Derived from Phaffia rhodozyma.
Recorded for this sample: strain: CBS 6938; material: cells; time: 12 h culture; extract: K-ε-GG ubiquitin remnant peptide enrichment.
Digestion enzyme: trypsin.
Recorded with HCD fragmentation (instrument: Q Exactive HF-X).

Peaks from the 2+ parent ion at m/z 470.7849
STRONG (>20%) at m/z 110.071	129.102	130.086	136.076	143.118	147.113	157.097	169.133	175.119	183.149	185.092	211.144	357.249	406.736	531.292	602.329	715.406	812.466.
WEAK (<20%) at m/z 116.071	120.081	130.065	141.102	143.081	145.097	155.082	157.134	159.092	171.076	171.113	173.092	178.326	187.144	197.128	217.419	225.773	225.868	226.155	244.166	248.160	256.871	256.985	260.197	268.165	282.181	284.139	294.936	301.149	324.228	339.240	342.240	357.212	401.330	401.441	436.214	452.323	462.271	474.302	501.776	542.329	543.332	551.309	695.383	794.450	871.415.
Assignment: KPIAPWTK 99%
Modified residues: none | Matched intensity: 40% | Protein: Ubiquitin-activating enzyme E1 1 (A0A0F7SY68) | Position in protein: 1009-1016 | Protein's organism: Phaffia rhodozyma | Measured neutral mass: 939.555 Da | Residues whose order the peaks leave open: P5-W6
Peak identities: y1 at 147.113; y2 at 248.160; y4 at 531.292; y5 at 602.329; y6 at 715.406; y7 at 812.466; y7^2 at 406.736; b2 at 226.155; b3 at 339.240; b7 at 794.450; y1-H2O at 129.102; y1-NH3 at 130.086; b4-NH3^2 at 197.128; prec-NH3^2 at 462.271; internal PIA at 282.181; Imm-W at 159.092